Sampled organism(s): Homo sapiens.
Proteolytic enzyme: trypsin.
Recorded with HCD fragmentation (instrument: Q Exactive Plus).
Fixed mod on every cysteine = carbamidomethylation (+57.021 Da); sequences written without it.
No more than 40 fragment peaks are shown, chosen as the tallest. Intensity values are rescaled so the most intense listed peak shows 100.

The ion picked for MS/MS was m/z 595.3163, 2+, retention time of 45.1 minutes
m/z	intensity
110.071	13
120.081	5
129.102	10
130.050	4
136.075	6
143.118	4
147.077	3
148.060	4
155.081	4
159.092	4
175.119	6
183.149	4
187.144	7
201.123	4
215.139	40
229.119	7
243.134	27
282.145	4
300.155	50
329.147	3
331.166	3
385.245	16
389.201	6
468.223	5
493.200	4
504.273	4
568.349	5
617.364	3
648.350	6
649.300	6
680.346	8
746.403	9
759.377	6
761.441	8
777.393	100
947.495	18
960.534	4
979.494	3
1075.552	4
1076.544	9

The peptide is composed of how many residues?
The peptide is 10 residues long.

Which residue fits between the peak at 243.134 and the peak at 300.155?
Subtraction gives 57.021, which matches the residue mass of glycine (G) (57.021).

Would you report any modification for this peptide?
No modifications to list.

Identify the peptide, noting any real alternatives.
LEGLPPSWYK (very high, 99%)

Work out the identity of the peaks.
129.10 → y(1)-H2O
136.08 → imm. Y
159.09 → imm. W
215.14 → a(2)
243.13 → b(2)
282.15 → b(3)-H2O
300.16 → b(3)
389.20 → y(6)++
468.22 → int. PPSW
680.35 → y(5)
759.38 → y(6)-H2O
777.39 → y(6)
947.50 → y(8)
1076.54 → y(9)